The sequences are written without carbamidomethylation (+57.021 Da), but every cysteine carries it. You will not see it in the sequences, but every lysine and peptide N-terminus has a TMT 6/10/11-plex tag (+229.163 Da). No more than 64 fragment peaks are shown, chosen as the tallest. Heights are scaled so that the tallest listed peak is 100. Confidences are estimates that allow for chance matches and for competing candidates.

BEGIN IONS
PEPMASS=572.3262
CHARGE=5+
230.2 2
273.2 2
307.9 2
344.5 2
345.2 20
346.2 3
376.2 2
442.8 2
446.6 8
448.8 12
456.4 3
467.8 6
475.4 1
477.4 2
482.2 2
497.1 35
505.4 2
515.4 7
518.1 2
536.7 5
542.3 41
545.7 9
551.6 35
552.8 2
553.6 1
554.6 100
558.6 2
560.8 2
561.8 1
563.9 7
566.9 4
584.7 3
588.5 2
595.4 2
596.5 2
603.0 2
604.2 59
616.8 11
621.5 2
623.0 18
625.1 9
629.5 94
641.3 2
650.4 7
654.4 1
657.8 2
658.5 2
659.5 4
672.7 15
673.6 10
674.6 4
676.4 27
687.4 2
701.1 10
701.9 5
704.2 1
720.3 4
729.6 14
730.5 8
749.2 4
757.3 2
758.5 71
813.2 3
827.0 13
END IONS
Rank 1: DLRSPICCILGHVDTGKTK (99%)
Modified residues: only the fixed ones
Molecular formula: C115[13C]12H216N31[15N]3O35S2
Monoisotopic mass: 2856.5922 Da
Precursor error: +0.8 ppm
Explained intensity: 43%
From protein: Eukaryotic translation initiation factor 5B (FUN12, P39730)
Organism: Saccharomyces cerevisiae
Matched peaks: b1 (345.2), y5++ (497.1), b12+++ (551.6), y6++ (554.6), y7++ (604.2), b8++ or b14-H2O+++ (616.8), b14+++ (623.0), y8++ or b9++ (672.7), y9++ (701.1), b10++ (729.6)

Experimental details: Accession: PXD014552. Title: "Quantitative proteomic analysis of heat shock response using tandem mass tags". Sample origin: Saccharomyces cerevisiae. Reduction (TCEP), alkylation (iodoacetamide), chloroform-methanol cleanup, trypsin digestion, Sep-Pak desalting, TMT 2-plex labelling, basic-pH C18 fractionation into super-fractions, nano-LC C18 on Orbitrap Fusion/Lumos with CID MS2 ion trap and SPS-HCD MS3 (multinotch). Experimental condition: run type: fraction series; method: TMT 2-plex, multinotch SPS-MS3, Orbitrap Fusion; fraction: super-fraction 6. Expect fragment mass errors of up to 0.5 m/z.